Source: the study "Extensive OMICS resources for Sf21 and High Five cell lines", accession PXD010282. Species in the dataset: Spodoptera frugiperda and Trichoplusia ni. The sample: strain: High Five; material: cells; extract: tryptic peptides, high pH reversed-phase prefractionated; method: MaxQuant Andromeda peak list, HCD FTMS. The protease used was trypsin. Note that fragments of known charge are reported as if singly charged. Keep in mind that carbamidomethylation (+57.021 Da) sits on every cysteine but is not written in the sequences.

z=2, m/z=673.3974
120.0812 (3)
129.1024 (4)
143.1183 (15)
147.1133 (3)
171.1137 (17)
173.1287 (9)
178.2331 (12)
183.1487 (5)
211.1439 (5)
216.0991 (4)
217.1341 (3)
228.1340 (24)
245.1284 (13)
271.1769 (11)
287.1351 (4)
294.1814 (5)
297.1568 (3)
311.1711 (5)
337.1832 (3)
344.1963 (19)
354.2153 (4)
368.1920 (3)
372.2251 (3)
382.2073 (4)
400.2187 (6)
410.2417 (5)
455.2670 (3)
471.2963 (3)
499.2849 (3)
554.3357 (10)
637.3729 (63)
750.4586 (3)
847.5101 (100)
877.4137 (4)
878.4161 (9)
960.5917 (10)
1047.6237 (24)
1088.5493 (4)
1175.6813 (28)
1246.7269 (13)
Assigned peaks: 147.1133 [y1], 294.1814 [y2], 637.3729 [y5], 750.4586 [y6], 847.5101 [y7], 960.5917 [y8], 1047.6237 [y9], 1175.6813 [y11], 1246.7269 [y12], 171.1137 [b2], 228.1340 [b3], 499.2849 [b6], 129.1024 [y1-H2O], 368.1920 [b5-H2O], 143.1183 [a2], 471.2963 [a6], 183.1487 [int(LP-CO)], 211.1439 [int(LP)], 216.0991 [int(GAS)], 217.1341 [int(PF-CO)], 245.1284 [int(PF)], 287.1351 [int(AGAS)], 344.1963 [int(PFV)], 455.2670 [int(PLPF)], 554.3357 [int(PLPFV)], 120.0812 [Imm-F]
Candidates: {"VAGASLPLPFVFK": "99%"}
Molecular formula: C67H104N14O15 | Theoretical neutral mass: 1344.7806 Da | Explained intensity: 82% | Backbone bonds with an ion: 10 of 12 | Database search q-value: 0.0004 | Organism: Trichoplusia ni | Observed mass: 1344.780 Da